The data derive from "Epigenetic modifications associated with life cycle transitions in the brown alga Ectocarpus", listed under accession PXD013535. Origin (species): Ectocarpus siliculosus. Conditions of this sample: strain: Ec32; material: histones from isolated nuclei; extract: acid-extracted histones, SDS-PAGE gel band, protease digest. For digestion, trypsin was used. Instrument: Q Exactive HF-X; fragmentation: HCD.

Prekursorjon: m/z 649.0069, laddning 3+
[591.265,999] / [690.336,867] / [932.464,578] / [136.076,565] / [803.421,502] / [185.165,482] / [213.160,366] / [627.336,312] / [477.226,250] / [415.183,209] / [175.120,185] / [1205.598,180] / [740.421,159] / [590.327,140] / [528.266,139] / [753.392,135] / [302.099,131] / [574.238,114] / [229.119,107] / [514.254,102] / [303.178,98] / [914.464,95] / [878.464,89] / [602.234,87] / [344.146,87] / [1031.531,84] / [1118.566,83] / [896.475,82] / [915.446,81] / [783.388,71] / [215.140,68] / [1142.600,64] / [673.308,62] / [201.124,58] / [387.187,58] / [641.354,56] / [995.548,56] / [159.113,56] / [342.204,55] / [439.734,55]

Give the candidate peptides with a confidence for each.
VLLDDAISSVELVNC(pam)QR, fairly high, 90%

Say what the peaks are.
175.120 is y1 | 185.165 is a2 | 201.124 is internal IS | 213.160 is b2 | 229.119 is internal LD | 302.099 is internal DDA | 303.178 is y2 | 342.204 is internal LLD | 344.146 is internal LDD | 387.187 is internal DAIS | 415.183 is internal LDDA | 477.226 is y3 | 574.238 is y4-NH3 | 591.265 is y4 | 627.336 is b6 | 673.308 is y5-NH3 | 690.336 is y5 | 740.421 is b7 | 803.421 is y6 | 896.475 is b9-H2O | 915.446 is y7-NH3 | 932.464 is y7 | 995.548 is b10-H2O | 1031.531 is y8 | 1118.566 is y9 | 1142.600 is b11 | 1205.598 is y10

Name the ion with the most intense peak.
That peak, m/z 591.265, is y4: the last 4 residues (NCQR), charge 1+.

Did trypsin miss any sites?
No missed cleavages.